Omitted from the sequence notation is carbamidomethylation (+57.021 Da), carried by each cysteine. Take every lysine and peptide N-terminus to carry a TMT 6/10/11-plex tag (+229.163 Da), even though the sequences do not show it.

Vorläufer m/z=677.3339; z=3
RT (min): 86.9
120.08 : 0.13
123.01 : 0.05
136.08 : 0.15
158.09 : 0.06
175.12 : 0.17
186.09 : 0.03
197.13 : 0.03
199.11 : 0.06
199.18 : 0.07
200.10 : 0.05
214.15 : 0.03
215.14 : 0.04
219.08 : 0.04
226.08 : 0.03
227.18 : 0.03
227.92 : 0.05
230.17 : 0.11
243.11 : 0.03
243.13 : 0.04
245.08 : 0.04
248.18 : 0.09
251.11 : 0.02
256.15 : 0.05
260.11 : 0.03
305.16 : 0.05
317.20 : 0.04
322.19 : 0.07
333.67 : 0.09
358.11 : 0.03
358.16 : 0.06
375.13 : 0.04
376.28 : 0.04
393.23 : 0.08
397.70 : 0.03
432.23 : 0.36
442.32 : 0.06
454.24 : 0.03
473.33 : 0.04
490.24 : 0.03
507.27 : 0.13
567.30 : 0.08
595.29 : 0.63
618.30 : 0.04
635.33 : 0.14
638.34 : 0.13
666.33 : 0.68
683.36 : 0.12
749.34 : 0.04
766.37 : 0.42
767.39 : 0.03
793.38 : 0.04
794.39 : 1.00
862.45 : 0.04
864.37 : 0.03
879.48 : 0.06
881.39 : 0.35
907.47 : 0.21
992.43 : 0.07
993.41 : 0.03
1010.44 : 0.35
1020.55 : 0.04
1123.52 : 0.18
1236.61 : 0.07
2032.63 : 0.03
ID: SDYAQLLEDMQNAFR (prob. 99%)
Theoretical neutral mass: 2028.9778 Da
Mass error: +1.0 ppm
Bonds covered: 14 of 14
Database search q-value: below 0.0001
Protein's organism: Homo sapiens
Neutral mass: 2028.980 Da
Residues whose order the peaks leave open: none
Assigned peaks:
120.08 → imm(F)
136.08 → imm(Y)
158.09 → y(1)-17
175.12 → y(1)
186.09 → NA internal
199.18 → LL-28 internal
200.10 → AQ internal
215.14 → LE-28 internal
227.18 → LL internal
230.17 → intact tag
243.11 → QN internal
243.13 → LE internal
245.08 → ED internal
260.11 → MQ internal
305.16 → y(2)-17
317.20 → b(1)
322.19 → y(2)
358.16 → LED internal
375.13 → DMQ internal
393.23 → y(3)
432.23 → b(2)
490.24 → y(4)-17
507.27 → y(4)
567.30 → a(3)
595.29 → b(3)
618.30 → y(5)-17
635.33 → y(5)
638.34 → a(4)
666.33 → b(4)
749.34 → y(6)-17
766.37 → y(6)
794.39 → b(5)
864.37 → y(7)-17
879.48 → a(6)
881.39 → y(7)
907.47 → b(6)
992.43 → y(8)-18
993.41 → y(8)-17
1010.44 → y(8)
1020.55 → b(7)
1123.52 → y(9)
1236.61 → y(10)

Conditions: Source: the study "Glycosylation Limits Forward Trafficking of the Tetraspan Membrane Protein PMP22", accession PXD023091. This sample is of Homo sapiens origin. Enzymatic digestion was performed using trypsin. Fragmentation: HCD.